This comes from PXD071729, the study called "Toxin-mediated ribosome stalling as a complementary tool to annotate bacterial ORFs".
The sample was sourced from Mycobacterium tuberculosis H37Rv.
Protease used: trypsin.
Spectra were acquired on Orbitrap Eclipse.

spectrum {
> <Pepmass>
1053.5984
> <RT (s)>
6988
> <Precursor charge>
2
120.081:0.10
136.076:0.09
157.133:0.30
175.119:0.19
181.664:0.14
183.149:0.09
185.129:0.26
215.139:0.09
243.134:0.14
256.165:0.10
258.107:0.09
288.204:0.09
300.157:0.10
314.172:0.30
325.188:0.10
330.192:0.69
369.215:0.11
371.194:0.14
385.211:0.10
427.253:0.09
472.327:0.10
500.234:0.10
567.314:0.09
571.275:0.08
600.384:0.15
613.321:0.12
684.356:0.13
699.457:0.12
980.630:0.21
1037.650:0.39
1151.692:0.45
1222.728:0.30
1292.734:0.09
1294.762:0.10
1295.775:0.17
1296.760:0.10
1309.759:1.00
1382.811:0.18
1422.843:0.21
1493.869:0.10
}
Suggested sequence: ALELADAISANGPLAVQAILR 0.99
Modifications: none
Calculated mass: 2105.1845 Da
Cleavages seen: 15 of 20
Protein's organism: Mycobacterium tuberculosis
Precursor neutral mass: 2105.182 Da
What each peak is: 157.133 [a2] | 175.119 [y1] | 185.129 [b2] | 215.139 [internal-LE-28] | 243.134 [internal-LE] | 258.107 [internal-ADA] | 288.204 [y2] | 300.157 [internal-LAD] | 314.172 [b3] | 371.194 [internal-LADA] | 427.253 [b4] | 472.327 [y4] | 600.384 [y5] | 613.321 [b6] | 684.356 [b7] | 699.457 [y6] | 980.630 [y9] | 1037.650 [y10] | 1151.692 [y11] | 1222.728 [y12] | 1292.734 [y13-17] | 1309.759 [y13] | 1422.843 [y14] | 1493.869 [y15]